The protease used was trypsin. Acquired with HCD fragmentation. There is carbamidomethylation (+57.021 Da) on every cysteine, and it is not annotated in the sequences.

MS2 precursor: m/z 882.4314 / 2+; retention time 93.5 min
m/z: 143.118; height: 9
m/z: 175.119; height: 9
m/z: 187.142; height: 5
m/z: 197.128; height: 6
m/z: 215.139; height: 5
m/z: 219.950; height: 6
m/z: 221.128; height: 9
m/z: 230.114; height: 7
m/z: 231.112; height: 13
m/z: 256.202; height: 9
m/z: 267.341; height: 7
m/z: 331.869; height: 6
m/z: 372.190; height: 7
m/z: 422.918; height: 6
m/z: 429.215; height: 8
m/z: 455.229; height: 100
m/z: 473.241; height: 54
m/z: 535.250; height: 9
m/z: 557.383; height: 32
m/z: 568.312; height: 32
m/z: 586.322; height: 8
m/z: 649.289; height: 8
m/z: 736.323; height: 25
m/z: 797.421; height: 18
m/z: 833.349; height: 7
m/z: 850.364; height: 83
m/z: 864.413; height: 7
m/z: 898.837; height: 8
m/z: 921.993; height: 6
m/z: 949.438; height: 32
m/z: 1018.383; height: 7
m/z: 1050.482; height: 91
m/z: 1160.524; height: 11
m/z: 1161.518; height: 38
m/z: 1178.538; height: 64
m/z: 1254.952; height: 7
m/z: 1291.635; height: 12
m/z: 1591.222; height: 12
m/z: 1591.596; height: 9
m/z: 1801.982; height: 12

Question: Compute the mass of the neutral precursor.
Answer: The m/z less the proton mass (1.00728), all multiplied by 2, is 1762.848 Da.

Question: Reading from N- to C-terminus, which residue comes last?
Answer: Arginine (R)

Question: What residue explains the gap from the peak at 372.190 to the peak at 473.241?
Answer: The match is threonine (T): gap 101.051, residue mass 101.048.

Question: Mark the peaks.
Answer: 175.119: y1, 535.250: y5, 649.289: y6, 736.323: y7, 850.364: y8, 949.438: y9, 1050.482: y10, 1178.538: y11, 1291.635: y12, 372.190: b3, 473.241: b4, 586.322: b5, 833.349: y8-NH3, 1160.524: y11-H2O, 1161.518: y11-NH3, 455.229: b4-H2O, 568.312: b5-H2O, 797.421: b7-H2O, 197.128: a2, 187.142: TL-CO internal, 215.139: TL internal, 230.114: QT internal

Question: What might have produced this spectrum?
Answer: [-17.0265]-QLFTLQTVNSNGTSDR, very strong, 99%

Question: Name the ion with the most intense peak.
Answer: m/z 455.229 = b4-H2O; the first 4 residues (QLFT), charge 1+ after loss of water.